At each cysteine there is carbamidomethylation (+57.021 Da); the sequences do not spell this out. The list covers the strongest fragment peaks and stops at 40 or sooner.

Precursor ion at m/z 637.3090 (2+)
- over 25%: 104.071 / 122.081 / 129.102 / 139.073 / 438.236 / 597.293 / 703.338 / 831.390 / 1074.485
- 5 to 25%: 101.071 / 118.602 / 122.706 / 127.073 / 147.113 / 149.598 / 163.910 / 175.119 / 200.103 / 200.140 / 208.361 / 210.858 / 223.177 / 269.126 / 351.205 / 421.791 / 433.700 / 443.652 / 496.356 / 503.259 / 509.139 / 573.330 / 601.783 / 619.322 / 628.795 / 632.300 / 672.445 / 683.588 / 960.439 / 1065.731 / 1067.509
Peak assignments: 175.119 y1 +R; 503.259 y5; 632.300 y6 +E; 703.338 y7 +A; 831.390 y8 +Q; 960.439 y9 +E; 1074.485 y10 +N; 200.140 b2 +AK; 628.795 p-17(2+); 101.071 immonium Q
Leading candidate: AKNEQAESPSGR
Estimated confidence: 0.99
Formula: C50H84N18O21
Calculated monoisotopic mass: 1272.6058 Da
Error: -1.9 ppm
Matched intensity: 28%
Bonds covered: 7 of 11
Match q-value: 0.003
Observed mass: 1272.603 Da
Order not fixed by the main ion series: A1-K2, S8-G11

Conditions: The sample is from Marchantia polymorpha. Proteolysis was carried out with trypsin. Acquisition: HCD on Q Exactive Plus.